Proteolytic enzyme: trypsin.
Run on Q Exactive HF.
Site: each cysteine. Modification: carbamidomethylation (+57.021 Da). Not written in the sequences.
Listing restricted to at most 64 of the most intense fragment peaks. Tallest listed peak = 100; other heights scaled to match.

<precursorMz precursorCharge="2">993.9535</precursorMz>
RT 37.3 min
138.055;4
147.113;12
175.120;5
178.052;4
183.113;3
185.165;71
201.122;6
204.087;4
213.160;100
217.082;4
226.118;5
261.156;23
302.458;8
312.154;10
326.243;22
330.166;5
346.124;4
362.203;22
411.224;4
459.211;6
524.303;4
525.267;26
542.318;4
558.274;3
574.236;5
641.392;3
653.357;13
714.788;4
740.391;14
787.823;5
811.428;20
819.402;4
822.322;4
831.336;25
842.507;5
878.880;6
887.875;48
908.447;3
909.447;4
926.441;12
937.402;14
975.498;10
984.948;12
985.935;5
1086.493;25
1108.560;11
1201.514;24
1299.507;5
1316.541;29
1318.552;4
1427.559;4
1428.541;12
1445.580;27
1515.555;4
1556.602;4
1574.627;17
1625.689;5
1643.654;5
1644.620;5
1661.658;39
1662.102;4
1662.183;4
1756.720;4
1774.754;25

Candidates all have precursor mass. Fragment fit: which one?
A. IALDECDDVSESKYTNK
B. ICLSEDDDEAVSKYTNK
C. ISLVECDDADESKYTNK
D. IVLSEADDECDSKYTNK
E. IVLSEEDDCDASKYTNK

E: IVLSEEDDCDASKYTNK. Matching b and y ions: 9 for A, 8 for B, 13 for C, 18 for D and 22 for E.

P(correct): 0.99
Marked peaks: 147.113 (y1); 183.113 (internal LS-18); 185.165 (a2); 201.122 (internal LS); 213.160 (b2); 217.082 (internal SE); 261.156 (y2); 312.154 (internal LSE-18); 326.243 (b3); 330.166 (internal LSE); 346.124 (internal SEE); 362.203 (y3); 459.211 (internal LSEE); 524.303 (b5-18); 525.267 (y4); 542.318 (b5); 653.357 (y5); 714.788 (y12-17^2); 740.391 (y6); 787.823 (y13^2); 811.428 (y7); 822.322 (y14-18^2); 831.336 (y14^2); 887.875 (y15^2); 908.447 (y8-18); 909.447 (y8-18 M+1); 937.402 (y16^2); 984.948 (precursor-18^2); 1086.493 (y9); 1201.514 (y10); 1299.507 (y11-17); 1316.541 (y11); 1445.580 (y12); 1556.602 (y13-18); 1574.627 (y13); 1625.689 (b14); 1643.654 (y14-18); 1644.620 (y14-17); 1661.658 (y14); 1756.720 (y15-18); 1774.754 (y15)